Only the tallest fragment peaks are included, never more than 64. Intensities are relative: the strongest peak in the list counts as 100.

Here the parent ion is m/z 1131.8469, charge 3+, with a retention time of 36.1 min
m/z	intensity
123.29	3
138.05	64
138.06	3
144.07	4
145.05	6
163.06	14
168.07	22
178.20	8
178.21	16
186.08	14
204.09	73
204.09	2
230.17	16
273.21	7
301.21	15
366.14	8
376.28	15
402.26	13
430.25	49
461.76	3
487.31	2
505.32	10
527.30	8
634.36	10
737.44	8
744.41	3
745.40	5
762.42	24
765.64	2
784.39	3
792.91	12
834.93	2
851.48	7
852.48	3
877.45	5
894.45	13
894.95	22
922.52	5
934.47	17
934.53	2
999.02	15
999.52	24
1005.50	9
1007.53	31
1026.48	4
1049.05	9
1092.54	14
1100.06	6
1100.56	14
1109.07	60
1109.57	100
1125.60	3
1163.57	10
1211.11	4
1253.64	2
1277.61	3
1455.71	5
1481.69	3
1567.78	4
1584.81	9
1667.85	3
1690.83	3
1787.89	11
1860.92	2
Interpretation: [TMT6plex]-AEPPLN[Glycan:HexNAc2Hex6]ASAGDQEEK[TMT6plex] via the M+1 peak
Match probability: 90%
Other candidates: nothing close
Modified residues: a TMT 6/10/11-plex tag on the N-terminus, an N-glycan of composition HexNAc2Hex6 on N6 and a TMT 6/10/11-plex tag on K15 | Molecular formula: C132[13C]8H228N22[15N]2O71 | Monoisotopic mass: 3391.5177 Da | Bonds covered: 13 of 14 | Measured neutral mass: 3392.519 Da (M+1 peak) | Order not fixed by the main ion series: P4-L5
Explained peaks: 376.28 y_1, 505.32 y_2, 634.36 y_3, 762.42 y_4, 877.45 y_5, 934.47 y_6, 1005.50 y_7, 1092.54 y_8, 1163.57 y_9, 1277.61 y_10, 1584.81 y_13, 792.91 y_13++, 301.21 b_1, 430.25 b_2, 527.30 b_3, 737.44 b_5, 851.48 b_6, 922.52 b_7, 487.31 y_2-H2O, 744.41 y_4-H2O, 745.40 y_4-NH3, 1567.78 y_13-NH3, 784.39 y_13-NH3++, 273.21 a_1, 402.26 a_2, 138.05 ox HexNAc fragment, 144.07 ox HexNAc fragment, 168.07 ox HexNAc-2H2O, 186.08 ox HexNAc-H2O, 204.09 ox HexNAc, 366.14 ox HexHexNAc, 1007.53 Y0++, 1109.07 Y1++, 230.17 cleaved tag, 1109.57 Y1++ isotope

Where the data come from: Source organism: Mus musculus. Sample details: run type: fraction series; material: liver; genotype: Hlcs floxed; time: 24 h fasted; tmt mix: eGFP-injected control and iCre-injected Hlcs liver knockout; fraction: 10. Protein cleavage by trypsin. Instrument: Orbitrap Fusion Lumos, HCD.